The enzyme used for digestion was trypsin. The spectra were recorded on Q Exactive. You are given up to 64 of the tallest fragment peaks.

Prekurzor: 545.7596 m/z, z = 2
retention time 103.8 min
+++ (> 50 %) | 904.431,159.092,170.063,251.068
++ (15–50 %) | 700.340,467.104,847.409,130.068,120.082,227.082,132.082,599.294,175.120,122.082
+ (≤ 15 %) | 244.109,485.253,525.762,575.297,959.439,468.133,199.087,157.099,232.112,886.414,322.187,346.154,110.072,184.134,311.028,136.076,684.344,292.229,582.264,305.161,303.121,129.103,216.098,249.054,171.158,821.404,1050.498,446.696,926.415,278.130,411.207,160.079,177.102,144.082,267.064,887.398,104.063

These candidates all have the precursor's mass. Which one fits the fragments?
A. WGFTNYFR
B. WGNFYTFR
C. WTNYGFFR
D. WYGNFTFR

Final answer: A, WGFTNYFR.

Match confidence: 0.99
Identified fragments:
120.08: F immonium
136.08: Y immonium
159.09: W immonium
175.12: y1
216.10: internal-TN
244.11: b2
305.16: y2-NH3
322.19: y2
485.25: y3
582.26: y4-NH3
599.29: y4
700.34: y5
847.41: y6
886.41: y7-H2O
887.40: y7-NH3
904.43: y7